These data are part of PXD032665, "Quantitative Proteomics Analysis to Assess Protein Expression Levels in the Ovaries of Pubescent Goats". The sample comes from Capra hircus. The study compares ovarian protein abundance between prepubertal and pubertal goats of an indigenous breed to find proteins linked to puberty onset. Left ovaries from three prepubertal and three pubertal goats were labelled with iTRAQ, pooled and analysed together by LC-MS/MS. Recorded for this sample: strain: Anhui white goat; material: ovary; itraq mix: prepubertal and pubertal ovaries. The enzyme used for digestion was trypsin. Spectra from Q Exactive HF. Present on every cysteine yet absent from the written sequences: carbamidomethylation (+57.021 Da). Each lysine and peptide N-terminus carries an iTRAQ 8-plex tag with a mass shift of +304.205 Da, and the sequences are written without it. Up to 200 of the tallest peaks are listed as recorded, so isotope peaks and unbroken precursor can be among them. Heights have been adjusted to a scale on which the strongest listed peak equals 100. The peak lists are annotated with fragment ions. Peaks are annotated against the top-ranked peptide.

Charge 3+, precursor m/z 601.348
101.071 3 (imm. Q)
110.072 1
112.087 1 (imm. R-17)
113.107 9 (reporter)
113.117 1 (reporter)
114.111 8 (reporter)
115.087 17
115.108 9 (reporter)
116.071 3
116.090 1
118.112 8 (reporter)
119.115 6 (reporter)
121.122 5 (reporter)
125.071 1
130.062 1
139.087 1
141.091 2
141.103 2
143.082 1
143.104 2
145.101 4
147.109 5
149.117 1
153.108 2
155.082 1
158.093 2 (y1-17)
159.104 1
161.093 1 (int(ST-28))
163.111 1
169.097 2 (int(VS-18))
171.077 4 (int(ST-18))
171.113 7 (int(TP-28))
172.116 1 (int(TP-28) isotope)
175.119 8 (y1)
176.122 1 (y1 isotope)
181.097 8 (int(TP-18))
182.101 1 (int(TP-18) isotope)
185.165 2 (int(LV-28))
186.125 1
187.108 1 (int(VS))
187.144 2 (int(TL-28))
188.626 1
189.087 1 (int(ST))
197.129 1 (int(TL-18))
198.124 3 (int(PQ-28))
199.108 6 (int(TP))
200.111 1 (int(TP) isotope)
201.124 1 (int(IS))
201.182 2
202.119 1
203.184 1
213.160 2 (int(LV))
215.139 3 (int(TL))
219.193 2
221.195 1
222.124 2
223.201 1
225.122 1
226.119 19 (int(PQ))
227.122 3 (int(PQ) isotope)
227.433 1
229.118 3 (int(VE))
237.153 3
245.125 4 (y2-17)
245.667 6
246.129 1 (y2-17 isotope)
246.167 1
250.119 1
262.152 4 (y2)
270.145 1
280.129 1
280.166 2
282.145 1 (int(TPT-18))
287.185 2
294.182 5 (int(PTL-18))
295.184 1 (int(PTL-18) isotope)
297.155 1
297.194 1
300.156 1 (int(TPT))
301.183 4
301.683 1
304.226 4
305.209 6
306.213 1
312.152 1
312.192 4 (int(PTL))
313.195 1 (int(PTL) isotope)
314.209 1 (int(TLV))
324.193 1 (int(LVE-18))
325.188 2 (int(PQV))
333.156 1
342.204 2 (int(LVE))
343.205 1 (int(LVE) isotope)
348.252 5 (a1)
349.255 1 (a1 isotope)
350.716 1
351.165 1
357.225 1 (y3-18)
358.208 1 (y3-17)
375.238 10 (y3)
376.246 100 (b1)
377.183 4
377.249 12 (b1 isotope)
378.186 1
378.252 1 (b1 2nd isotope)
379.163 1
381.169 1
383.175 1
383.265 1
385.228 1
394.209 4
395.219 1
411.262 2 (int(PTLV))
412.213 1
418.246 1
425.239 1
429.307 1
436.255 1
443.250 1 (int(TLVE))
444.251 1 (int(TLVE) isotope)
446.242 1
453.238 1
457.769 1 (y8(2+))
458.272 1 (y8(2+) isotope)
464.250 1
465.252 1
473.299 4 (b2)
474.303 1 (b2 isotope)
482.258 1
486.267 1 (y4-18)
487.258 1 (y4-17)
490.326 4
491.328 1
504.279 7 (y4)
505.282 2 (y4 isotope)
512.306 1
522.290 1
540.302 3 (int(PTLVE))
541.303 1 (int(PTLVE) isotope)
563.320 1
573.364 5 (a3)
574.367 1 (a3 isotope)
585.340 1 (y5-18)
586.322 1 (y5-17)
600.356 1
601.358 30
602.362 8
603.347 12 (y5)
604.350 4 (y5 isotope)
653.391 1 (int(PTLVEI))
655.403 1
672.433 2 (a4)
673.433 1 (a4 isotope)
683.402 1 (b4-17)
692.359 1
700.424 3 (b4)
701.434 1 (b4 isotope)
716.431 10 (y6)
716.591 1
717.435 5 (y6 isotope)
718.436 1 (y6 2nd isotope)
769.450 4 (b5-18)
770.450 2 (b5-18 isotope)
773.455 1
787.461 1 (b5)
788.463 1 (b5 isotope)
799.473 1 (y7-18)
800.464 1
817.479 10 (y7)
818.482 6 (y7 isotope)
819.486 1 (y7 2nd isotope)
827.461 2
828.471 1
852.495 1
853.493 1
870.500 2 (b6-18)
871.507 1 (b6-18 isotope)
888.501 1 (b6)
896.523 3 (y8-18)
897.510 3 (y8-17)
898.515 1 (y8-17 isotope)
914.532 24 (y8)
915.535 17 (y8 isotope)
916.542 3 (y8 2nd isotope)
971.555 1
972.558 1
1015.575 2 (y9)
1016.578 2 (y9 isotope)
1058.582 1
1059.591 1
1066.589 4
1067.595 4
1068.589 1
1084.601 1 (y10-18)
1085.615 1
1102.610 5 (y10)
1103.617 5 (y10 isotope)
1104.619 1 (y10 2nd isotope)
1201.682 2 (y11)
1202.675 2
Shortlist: {"APQVSTPTLVEISR": "near certain"}
Mods: only the fixed ones; Formula: C72[13C]7H136N21[15N]O25; Explained intensity: 72%; Cleavages seen: 13 of 13; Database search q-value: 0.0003; Measured neutral mass: 1801.022 Da